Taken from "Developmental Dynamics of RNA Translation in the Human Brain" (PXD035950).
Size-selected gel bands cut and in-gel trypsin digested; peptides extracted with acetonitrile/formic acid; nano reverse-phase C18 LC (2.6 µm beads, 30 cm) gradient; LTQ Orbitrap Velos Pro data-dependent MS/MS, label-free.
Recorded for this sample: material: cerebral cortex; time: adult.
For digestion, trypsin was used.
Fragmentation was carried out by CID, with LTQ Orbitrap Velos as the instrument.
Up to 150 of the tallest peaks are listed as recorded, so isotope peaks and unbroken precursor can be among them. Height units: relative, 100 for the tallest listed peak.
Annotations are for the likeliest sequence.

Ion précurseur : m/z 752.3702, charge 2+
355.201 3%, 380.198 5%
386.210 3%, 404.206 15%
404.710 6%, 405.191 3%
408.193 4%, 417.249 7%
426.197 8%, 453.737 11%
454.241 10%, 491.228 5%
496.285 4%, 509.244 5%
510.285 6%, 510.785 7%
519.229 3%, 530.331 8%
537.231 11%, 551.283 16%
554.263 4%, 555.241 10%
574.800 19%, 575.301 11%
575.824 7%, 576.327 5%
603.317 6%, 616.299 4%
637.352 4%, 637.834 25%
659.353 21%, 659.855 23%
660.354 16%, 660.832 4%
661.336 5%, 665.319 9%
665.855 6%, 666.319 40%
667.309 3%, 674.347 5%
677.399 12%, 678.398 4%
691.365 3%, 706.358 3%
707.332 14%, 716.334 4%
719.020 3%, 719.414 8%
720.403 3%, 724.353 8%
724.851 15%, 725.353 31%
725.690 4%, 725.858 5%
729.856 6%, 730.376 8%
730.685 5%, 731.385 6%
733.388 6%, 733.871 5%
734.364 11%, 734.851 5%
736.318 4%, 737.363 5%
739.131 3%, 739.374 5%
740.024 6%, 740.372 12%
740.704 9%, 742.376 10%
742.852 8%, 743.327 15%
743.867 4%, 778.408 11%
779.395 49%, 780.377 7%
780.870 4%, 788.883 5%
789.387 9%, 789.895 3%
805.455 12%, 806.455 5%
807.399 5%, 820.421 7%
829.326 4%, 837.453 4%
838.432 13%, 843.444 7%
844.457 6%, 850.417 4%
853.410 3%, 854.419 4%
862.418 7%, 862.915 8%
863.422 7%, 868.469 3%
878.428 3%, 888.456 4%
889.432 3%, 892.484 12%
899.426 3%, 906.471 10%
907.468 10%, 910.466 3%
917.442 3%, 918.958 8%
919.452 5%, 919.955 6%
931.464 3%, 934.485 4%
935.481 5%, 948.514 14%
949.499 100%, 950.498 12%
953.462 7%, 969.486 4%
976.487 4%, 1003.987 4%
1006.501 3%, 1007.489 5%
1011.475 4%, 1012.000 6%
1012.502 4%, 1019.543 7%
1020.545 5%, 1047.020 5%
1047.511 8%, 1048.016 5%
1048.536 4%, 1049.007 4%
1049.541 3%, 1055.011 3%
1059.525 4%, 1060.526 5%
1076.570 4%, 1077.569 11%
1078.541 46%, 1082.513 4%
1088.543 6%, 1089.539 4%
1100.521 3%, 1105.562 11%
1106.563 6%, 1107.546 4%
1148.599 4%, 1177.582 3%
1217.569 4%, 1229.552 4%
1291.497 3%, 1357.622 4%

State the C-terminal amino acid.
Lysine, K.

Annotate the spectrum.
* 386.210 = y3-H2O
* 408.193 = b5-H2O
* 426.197 = b5
* 537.231 = b6-H2O
* 551.283 = y4
* 555.241 = b6
* 637.834 = y11²⁺
* 666.319 = y5
* 707.332 = b8-H2O
* 725.353 = b8
* 743.867 = prec-NH3²⁺
* 779.395 = y6
* 820.421 = b9-H2O
* 838.432 = b9
* 892.484 = y7
* 949.499 = y8
* 950.498 = y8+i
* 953.462 = b10
* 1060.526 = y9-H2O
* 1078.541 = y9
* 1082.513 = b11-H2O
* 1100.521 = b11
* 1229.552 = b12
* 1357.622 = b13

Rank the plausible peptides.
GDGPVQ(+0.98)GIIN(+0.98)FEQK
Posterior probability: 98%

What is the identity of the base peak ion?
m/z 949.499 corresponds to y8, i.e. the last 8 residues (GIINFEQK), charge 1+.

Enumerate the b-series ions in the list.
b5, b6, b8, b9, b10, b11, b12 and b13.

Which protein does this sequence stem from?
Superoxide dismutase [Cu-Zn] (SOD1, P00441), residues 11 to 24.

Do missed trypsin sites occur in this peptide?
No site was missed.